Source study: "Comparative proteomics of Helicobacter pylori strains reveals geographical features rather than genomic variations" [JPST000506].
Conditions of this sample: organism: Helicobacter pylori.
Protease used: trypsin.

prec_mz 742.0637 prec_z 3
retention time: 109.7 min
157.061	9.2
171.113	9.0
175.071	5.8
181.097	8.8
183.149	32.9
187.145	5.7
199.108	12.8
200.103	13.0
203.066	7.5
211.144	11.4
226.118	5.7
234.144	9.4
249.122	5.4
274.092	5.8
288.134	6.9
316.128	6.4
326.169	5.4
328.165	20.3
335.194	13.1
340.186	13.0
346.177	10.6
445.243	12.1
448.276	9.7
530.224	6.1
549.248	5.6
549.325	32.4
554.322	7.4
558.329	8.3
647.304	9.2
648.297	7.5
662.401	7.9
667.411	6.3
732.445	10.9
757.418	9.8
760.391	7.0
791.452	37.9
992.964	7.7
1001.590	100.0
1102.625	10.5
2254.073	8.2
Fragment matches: 234.14 [y2], 335.19 [y3], 448.28 [y4], 549.33 [y5], 662.40 [y6], 791.45 [y7], 1001.59 [y9], 1102.63 [y10], 203.07 [b2], 647.30 [b6], 760.39 [b7], 530.22 [b5-18], 175.07 [a2], 171.11 [int. PT-28], 181.10 [int. PT-18], 183.15 [int. PI-28], 199.11 [int. PT], 200.10 [int. AQ], 211.14 [int. PI], 249.12 [int. TF], 328.17 [int. PTF-18], 340.19 [int. PIE], 346.18 [int. PTF], 445.24 [int. PTFV], 554.32 [int. PIEIT], 558.33 [int. PTFVL], 667.41 [int. PIEITL], 648.30 [b6 iso1]
ID: SDPTFVLAQYTPIEITLTSK
Match confidence: 99%
Lower-ranked matches: none in contention
Modifications: none; Molecular formula: C102H162N22O33; Theoretical neutral mass: 2223.1675 Da; Matched intensity: 83%; Bond coverage: 11 of 19; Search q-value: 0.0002